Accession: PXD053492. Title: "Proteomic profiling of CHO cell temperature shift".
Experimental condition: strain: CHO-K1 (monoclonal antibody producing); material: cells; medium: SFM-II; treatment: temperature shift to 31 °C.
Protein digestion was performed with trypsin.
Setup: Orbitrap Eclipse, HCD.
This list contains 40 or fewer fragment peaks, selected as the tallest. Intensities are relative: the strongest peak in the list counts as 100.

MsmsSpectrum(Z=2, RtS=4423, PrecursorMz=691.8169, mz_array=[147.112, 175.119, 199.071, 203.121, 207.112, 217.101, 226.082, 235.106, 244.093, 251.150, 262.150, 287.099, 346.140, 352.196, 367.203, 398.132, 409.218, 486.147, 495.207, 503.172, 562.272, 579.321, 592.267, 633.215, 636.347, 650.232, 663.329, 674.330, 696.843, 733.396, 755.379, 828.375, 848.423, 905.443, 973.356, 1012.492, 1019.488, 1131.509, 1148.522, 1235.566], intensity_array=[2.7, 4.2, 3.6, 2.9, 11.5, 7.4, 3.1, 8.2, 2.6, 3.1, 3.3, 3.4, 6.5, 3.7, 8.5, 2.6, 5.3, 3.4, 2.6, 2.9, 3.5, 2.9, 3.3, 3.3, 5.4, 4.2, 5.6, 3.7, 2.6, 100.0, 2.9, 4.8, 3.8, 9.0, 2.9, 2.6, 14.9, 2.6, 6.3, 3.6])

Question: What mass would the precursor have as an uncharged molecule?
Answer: M = (m/z − 1.00728) × 2 = 1381.619 Da.

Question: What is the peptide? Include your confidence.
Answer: FSENGDPGGLFSR
Reliability: 0.99
Could also be: -

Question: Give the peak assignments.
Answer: y7 at 733.396, y10 at 1019.488, a2 at 207.112, y9 at 905.443, y7(2+) at 367.203, b2 at 235.106, b3-H2O at 346.140, y11 at 1148.522, y6 at 636.347, y3 at 409.218, b6 at 650.232, y1 at 175.119, y8 at 848.423, y12 at 1235.566, NGD internal at 287.099, b6-NH3 at 633.215, y2 at 262.150, EN-H2O internal at 226.082, y5 at 579.321, y11-NH3 at 1131.509, EN internal at 244.093

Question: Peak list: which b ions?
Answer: b2 and b6.

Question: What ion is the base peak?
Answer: m/z 733.396: y7, the last 7 residues (PGGLFSR), charge 1+.

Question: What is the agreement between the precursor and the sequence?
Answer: That is an error of -5.1 ppm, since the calculated m/z is 691.8204.